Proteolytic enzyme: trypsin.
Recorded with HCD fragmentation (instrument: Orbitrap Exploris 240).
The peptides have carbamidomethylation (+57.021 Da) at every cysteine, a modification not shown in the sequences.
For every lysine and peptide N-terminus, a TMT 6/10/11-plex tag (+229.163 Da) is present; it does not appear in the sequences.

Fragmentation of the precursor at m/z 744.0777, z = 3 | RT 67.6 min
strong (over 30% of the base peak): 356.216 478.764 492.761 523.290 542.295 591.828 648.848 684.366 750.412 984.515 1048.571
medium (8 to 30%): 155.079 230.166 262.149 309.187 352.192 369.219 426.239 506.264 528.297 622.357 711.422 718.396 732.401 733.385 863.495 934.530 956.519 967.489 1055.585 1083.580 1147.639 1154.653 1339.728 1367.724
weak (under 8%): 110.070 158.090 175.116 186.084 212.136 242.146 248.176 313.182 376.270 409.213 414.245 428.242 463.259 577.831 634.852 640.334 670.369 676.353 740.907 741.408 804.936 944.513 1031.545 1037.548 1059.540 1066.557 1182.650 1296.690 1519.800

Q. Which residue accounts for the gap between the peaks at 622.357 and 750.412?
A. The gap amounts to 128.055; the matching residue is glutamine (Q) at residue mass 128.059.

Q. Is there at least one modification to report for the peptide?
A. No, there is none to report.

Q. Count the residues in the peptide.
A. The peptide is 19 residues long.

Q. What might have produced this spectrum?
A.
1. LRPDGSEVVNAIQVPGPPR [0.99]

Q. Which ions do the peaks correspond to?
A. 175.12: y1; 369.22: y3; 426.24: y4; 523.29: y5; 262.15: y5^2; 622.36: y6; 750.41: y7; 863.50: y8; 934.53: y9; 1048.57: y10; 1147.64: y11; 1519.80: y15; 711.42: b4; 356.22: b4^2; 428.24: b6^2; 984.52: b7; 492.76: b7^2; 1083.58: b8; 542.30: b8^2; 1182.65: b9; 591.83: b9^2; 1296.69: b10; 648.85: b10^2; 1367.72: b11; 684.37: b11^2; 740.91: b12^2; 804.94: b13^2; 158.09: y1-NH3; 352.19: y3-NH3; 409.21: y4-NH3; 506.26: y5-NH3; 733.39: y7-NH3; 1031.55: y10-NH3; 967.49: b7-NH3; 1066.56: b8-NH3; 640.33: b10-NH3^2; 732.40: b12-NH3^2; 956.52: a7; 1055.59: a8; 1154.65: a9; 1339.73: a11; 155.08: PG internal; 186.08: NA internal; 242.15: IQ internal; 313.18: VVN internal; 230.17: intact tag; 741.41: b12^2 isotope

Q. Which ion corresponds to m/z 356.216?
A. The ion b4^2 accounts for m/z 356.216: the first 4 residues (LRPD), charge 2+.

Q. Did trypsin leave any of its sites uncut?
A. Missed cleavages: none.

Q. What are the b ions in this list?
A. b4, b6, b7, b8, b9, b10, b11, b12 and b13.